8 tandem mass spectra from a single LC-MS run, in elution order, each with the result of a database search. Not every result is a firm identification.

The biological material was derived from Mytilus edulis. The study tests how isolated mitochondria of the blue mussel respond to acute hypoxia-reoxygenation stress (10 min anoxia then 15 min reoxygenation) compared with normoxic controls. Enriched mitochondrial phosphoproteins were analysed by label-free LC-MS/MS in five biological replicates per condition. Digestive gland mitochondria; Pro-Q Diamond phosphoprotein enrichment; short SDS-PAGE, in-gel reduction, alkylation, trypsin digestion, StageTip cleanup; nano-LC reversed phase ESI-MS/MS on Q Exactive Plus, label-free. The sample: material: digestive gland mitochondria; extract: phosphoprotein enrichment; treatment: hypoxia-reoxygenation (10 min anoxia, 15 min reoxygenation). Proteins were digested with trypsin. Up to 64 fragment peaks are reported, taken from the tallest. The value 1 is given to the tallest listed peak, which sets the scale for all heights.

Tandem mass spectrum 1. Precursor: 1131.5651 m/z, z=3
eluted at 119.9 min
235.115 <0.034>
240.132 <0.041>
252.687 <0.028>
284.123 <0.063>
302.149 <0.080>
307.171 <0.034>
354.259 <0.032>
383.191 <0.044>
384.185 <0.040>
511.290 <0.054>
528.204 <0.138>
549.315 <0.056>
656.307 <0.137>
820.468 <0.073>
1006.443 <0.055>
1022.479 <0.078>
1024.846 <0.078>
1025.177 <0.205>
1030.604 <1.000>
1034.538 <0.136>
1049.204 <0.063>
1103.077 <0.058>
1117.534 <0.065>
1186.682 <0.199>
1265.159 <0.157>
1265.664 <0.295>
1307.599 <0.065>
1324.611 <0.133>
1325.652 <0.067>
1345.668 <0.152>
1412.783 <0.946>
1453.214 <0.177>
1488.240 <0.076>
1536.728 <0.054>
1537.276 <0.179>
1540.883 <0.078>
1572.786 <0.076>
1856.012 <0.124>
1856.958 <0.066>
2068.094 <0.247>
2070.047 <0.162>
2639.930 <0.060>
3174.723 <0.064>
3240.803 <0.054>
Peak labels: 549.315 = y5 | 820.468 = y8 | 1030.604 = y10 | 1186.682 = y12 | 1412.783 = y14 | 1540.883 = y15 | 1856.012 = y17 | 2068.094 = y19 | 1034.538 = y19²⁺ | 1103.077 = y20²⁺ | 1265.664 = y23²⁺ | 1345.668 = y24²⁺ | 1453.214 = y26²⁺ | 1537.276 = y28²⁺ | 1025.177 = y28³⁺ | 1572.786 = y29²⁺ | 302.149 = b3-H2O | 1307.599 = b12-H2O | 240.132 = internal APA | 284.123 = internal PEG | 383.191 = internal PEGV | 384.185 = internal PASQ | 656.307 = internal PDWEK
Putative peptide: FTAPASQC[+57.0215]PN[+0.9840]IHPDWEKPEGVPISAIIFGGR (0.85)
Source protein: phosphoenolpyruvate carboxykinase (GTP) (MEDL_62370, A0A8S3UYT5)
Taxon: Mytilus edulis

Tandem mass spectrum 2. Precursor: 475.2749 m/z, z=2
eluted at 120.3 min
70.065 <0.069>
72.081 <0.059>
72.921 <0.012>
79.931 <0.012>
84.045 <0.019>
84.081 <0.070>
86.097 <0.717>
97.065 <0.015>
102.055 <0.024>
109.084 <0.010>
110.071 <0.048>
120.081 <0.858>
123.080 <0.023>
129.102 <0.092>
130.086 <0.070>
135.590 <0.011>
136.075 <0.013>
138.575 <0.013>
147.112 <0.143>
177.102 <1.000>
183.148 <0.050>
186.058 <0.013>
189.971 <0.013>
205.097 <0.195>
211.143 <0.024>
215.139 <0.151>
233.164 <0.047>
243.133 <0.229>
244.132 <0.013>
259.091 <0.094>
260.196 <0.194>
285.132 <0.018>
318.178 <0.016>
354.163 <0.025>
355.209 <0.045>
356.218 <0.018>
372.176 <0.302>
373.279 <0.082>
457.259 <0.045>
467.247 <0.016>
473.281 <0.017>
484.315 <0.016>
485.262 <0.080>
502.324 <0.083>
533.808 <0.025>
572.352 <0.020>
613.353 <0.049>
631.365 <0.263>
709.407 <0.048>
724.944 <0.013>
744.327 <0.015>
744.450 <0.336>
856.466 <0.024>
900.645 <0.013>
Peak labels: 147.112 = y1 | 260.196 = y2 | 373.279 = y3 | 502.324 = y4 | 631.365 = y5 | 744.450 = y6 | 205.097 = b2 | 318.178 = b3 | 129.102 = y1-H2O | 130.086 = y1-NH3 | 484.315 = y4-H2O | 613.353 = y5-H2O | 177.102 = a2 | 215.139 = internal LE-CO | 243.133 = internal LE | 259.091 = internal EE | 354.163 = internal LEE-H2O | 356.218 = internal EIL | 372.176 = internal LEE | 485.262 = internal LEEI | 84.045 = imm E-H2O | 84.081 = imm K-NH3 | 86.097 = imm L/I | 102.055 = imm E | 120.081 = imm F
Putative peptide: GFLEEILK isolated at M+1 (0.99)
Source protein: COP9 signalosome complex subunit 4 (MEDL_24758, A0A8S3RWI4)
Taxon: Mytilus edulis

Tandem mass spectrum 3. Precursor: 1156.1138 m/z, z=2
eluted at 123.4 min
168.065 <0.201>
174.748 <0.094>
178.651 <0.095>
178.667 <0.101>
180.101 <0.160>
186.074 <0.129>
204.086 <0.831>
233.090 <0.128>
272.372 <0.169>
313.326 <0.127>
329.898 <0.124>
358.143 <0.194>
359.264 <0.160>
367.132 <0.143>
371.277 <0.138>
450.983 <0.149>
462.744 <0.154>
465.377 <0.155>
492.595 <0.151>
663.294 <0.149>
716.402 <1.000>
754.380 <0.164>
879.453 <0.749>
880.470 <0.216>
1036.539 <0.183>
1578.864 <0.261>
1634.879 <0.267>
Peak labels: 359.264 = y3 | 716.402 = y6 | 879.453 = y7 | 1634.879 = y15 | 358.143 = internal PME
Putative peptide: LM[+15.9949]SGSLAGATAQTIIYPMEVLK isolated at M+1 (0.60)

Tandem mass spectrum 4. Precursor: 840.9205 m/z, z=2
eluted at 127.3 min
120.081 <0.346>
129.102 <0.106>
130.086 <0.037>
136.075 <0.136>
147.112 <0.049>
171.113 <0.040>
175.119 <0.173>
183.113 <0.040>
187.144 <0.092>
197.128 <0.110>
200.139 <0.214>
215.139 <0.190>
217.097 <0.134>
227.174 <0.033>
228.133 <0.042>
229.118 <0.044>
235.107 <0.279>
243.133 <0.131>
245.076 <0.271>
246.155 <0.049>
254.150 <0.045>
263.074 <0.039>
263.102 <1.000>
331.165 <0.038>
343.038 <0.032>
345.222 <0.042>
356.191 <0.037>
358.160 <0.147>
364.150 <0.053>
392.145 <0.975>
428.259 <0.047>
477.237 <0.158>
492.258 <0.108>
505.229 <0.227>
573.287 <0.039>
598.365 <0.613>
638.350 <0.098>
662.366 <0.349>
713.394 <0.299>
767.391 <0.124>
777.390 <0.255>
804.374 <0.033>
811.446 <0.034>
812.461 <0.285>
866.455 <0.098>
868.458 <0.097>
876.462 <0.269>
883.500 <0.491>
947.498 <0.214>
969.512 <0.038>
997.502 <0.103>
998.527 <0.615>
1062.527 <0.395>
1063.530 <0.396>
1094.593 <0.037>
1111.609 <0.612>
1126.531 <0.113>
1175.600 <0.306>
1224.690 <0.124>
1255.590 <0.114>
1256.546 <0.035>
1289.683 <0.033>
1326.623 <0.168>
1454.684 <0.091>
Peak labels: 175.119 = y1 | 246.155 = y2 | 345.222 = y3 | 492.258 = y4 | 662.366 = y6 | 777.390 = y7 | 876.462 = y8 | 947.498 = y9 | 1062.527 = y10 | 1175.600 = y11 | 263.102 = b2 | 392.145 = b3 | 505.229 = b4 | 804.374 = b7 | 428.259 = y4-CH4SO | 598.365 = y6-CH4SO | 713.394 = y7-CH4SO | 812.461 = y8-CH4SO | 883.500 = y9-CH4SO | 998.527 = y10-CH4SO | 1111.609 = y11-CH4SO | 1224.690 = y12-CH4SO | 235.107 = a2 | 364.150 = a3 | 477.237 = a4 | 171.113 = internal AV | 215.139 = internal EI-CO | 227.174 = internal IL | 229.118 = internal LD | 243.133 = internal EI | 245.076 = internal DE | 358.160 = internal DEI | 120.081 = imm F | 1063.530 = y10 iso1
Putative peptide: FDEILDAVDGIM[+15.9949]VAR isolated at M+1 (0.99)
Source protein: Pyruvate kinase (MEDL_53070, A0A8S3U4G4)
Taxon: Mytilus edulis

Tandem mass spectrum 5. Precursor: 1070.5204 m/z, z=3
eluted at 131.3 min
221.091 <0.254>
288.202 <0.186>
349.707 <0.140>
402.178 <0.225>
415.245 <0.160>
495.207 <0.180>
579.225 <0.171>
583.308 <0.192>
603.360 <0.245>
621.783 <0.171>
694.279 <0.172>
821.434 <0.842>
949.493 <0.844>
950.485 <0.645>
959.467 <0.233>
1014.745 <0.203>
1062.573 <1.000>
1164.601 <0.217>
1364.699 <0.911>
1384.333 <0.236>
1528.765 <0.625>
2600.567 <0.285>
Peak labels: 288.202 = y2 | 603.360 = y5 | 821.434 = y7 | 949.493 = y8 | 1062.573 = y9 | 1364.699 = y12 | 221.091 = b2 | 402.178 = internal C[+57.0215]LQ
Putative peptide: GYSQEEC[+57.0215]LQYKPVVYSNTIQSMMAIIR isolated at M+1 (0.85)
Source protein: Guanine nucleotide-binding protein G(i) subunit alpha (MEDL_25129, A0A8S3RSG3)
Taxon: Mytilus edulis

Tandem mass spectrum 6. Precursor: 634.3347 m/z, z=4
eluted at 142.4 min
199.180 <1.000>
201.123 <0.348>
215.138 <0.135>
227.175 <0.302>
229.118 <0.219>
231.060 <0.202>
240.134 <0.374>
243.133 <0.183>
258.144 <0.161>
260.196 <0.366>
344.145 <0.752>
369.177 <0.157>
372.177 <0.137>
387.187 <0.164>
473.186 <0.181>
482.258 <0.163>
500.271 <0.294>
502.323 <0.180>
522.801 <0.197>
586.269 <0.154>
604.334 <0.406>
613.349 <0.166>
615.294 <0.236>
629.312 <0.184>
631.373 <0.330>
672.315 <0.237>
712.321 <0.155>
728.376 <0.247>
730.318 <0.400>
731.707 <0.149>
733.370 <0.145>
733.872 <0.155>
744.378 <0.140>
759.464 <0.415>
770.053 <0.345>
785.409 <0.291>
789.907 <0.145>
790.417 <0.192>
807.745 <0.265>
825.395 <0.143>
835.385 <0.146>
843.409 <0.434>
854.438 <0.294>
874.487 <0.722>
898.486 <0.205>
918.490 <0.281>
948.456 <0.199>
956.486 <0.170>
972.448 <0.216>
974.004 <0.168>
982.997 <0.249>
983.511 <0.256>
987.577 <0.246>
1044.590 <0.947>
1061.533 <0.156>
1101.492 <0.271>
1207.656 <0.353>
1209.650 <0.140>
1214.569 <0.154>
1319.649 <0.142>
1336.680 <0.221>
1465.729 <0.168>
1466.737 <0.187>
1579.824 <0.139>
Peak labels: 260.196 = y2 | 502.323 = y4 | 631.373 = y5 | 759.464 = y6 | 874.487 = y7 | 987.577 = y8 | 1044.590 = y9 | 522.801 = y9²⁺ | 1207.656 = y10 | 604.334 = y10²⁺ | 1336.680 = y11 | 1465.729 = y12 | 733.370 = y12²⁺ | 789.907 = y13²⁺ | 854.438 = y14²⁺ | 918.490 = y15²⁺ | 982.997 = y16²⁺ | 731.707 = y18³⁺ | 770.053 = y19³⁺ | 807.745 = y20³⁺ | 227.175 = b2 | 956.486 = b8 | 613.349 = y5-H2O | 1319.649 = y11-NH3 | 974.004 = y16-H2O²⁺ | 199.180 = a2 | 201.123 = internal LD-CO | 215.138 = internal IE-CO | 229.118 = internal LD | 231.060 = internal DD | 240.134 = internal EK-H2O | 243.133 = internal IE | 258.144 = internal EK | 344.145 = internal LDD | 369.177 = internal EKE-H2O | 372.177 = internal EIE | 387.187 = internal EKE | 473.186 = internal DDIE | 500.271 = internal IEKE | 733.872 = y12²⁺ iso1 | 1466.737 = y12 iso1
Putative peptide: ILDDIEKEIEEYGLDKEEILK (0.75)

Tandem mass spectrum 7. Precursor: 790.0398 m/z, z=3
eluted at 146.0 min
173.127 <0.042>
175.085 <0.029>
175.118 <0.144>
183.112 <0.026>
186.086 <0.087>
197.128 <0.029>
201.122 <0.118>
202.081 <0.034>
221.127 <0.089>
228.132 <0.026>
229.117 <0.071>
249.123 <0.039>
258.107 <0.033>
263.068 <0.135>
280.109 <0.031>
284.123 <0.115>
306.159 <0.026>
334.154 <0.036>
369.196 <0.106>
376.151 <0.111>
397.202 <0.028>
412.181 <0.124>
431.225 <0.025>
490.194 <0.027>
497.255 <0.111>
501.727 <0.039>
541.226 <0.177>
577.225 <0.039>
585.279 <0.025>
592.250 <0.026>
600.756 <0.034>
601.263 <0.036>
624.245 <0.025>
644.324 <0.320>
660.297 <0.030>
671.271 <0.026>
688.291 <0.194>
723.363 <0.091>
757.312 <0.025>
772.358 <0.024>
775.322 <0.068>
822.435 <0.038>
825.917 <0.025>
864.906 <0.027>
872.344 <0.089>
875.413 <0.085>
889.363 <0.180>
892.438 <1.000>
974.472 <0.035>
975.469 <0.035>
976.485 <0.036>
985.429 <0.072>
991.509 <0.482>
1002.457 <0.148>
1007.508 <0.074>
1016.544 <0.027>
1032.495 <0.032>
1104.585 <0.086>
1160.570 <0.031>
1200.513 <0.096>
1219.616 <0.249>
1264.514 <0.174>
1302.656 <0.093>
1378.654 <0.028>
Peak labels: 175.118 = y1 | 369.196 = y3 | 497.255 = y4 | 644.324 = y5 | 892.438 = y7 | 991.509 = y8 | 1104.585 = y9 | 1219.616 = y10 | 284.123 = b3 | 412.181 = b4 | 541.226 = b5 | 688.291 = b6 | 775.322 = b7 | 889.363 = b8 | 1002.457 = b9 | 1264.514 = b11 | 875.413 = y7-NH3 | 974.472 = y8-NH3 | 1302.656 = y11-CH4SO | 671.271 = b6-NH3 | 757.312 = b7-H2O | 872.344 = b8-NH3 | 985.429 = b9-NH3 | 1200.513 = b11-CH4SO | 660.297 = a6 | 173.127 = internal VT-CO | 183.112 = internal VT-H2O | 186.086 = internal QG | 201.122 = internal VT | 202.081 = internal SN | 221.127 = internal TF-CO | 228.132 = internal NL | 229.117 = internal DL | 249.123 = internal TF | 258.107 = internal EQ | 263.068 = internal M[+15.9949]D | 376.151 = internal LM[+15.9949]D | 490.194 = internal NLM[+15.9949]D | 975.469 = y8-NH3 iso1
Putative peptide: PGEQEFSNLM[+15.9949]DLVTFFQGHR (0.99)
Source protein: SH2 domain-containing protein (MEDL_4658, A0A8S3PZY1)
Taxon: Mytilus edulis

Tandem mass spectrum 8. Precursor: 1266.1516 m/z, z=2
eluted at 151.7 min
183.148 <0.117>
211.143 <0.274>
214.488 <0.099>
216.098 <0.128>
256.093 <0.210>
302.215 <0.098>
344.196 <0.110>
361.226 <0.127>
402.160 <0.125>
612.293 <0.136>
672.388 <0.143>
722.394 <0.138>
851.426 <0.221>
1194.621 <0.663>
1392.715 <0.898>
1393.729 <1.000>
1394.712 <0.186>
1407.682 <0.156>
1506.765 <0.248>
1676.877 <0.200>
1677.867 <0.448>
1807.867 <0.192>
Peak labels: 722.394 = y5 | 851.426 = y6 | 1194.621 = y9 | 1392.715 = y11 | 1506.765 = y12 | 1676.877 = y14 | 402.160 = b4 | 612.293 = b6 | 256.093 = b3-H2O | 183.148 = internal PL-CO | 211.143 = internal PL | 344.196 = internal PFV | 1393.729 = y11 iso1 | 1677.867 = y14 iso1
Putative peptide: DSAQPLLEGLNPTPFVEIEFWK isolated at M+1 (0.90)